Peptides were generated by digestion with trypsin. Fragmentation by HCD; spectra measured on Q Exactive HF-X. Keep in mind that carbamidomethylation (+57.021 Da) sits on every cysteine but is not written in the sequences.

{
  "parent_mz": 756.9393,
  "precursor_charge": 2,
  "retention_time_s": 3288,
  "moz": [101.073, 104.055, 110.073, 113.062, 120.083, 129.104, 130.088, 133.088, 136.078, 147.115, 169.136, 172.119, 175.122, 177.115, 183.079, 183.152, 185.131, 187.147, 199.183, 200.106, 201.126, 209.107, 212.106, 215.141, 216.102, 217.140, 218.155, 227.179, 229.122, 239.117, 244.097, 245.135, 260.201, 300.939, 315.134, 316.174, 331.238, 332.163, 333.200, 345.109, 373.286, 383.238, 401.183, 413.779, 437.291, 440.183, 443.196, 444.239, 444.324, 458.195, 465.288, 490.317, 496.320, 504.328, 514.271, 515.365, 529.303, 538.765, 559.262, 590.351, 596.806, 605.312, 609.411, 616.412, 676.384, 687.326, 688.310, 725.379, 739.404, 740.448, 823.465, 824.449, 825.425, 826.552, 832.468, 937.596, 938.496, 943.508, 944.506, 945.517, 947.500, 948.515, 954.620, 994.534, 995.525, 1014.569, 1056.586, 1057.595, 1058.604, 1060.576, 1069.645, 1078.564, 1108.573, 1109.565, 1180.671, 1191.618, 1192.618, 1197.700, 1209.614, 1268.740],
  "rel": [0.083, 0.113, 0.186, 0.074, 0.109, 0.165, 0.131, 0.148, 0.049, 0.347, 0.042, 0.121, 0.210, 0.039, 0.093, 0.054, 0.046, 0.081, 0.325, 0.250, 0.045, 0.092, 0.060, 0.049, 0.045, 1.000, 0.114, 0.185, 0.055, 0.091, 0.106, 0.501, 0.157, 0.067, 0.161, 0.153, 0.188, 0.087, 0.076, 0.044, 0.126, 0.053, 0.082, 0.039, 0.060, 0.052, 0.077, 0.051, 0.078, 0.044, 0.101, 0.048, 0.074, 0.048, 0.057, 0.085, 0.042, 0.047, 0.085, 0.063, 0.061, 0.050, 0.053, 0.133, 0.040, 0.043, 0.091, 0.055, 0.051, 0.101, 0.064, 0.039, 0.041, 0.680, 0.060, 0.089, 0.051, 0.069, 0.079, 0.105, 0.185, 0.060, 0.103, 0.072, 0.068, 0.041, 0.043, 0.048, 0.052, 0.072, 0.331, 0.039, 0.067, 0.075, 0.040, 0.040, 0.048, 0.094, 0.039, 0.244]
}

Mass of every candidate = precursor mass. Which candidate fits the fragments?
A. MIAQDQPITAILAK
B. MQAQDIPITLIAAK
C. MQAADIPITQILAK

A
b and y ion matches: 14 for A, 6 for B and 3 for C.

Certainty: 99%
Peak labels:
- imm(Q), 101.073
- imm(M), 104.055
- y1-H2O, 129.104
- y1-NH3, 130.088
- y1, 147.115
- internal IA, 185.131
- internal IT-CO, 187.147
- internal IL-CO, 199.183
- internal AQ, 200.106
- y2-NH3, 201.126
- internal IT, 215.141
- internal QD-CO, 216.102
- a2, 217.140
- y2, 218.155
- internal IL, 227.179
- internal QD, 244.097
- b2, 245.135
- internal AQD, 315.134
- b3, 316.174
- y3, 331.238
- internal PITA, 383.238
- y8 2+, 413.779
- internal AQDQ, 443.196
- b4, 444.239
- y4, 444.324
- internal PITAI, 496.320
- y5, 515.365
- b5, 559.262
- y11-H2O 2+, 590.351
- y6, 616.412
- b6, 687.326
- y8, 826.552
- y9, 954.620
- y10, 1069.645
- y11-NH3, 1180.671
- y11, 1197.700
- y12, 1268.740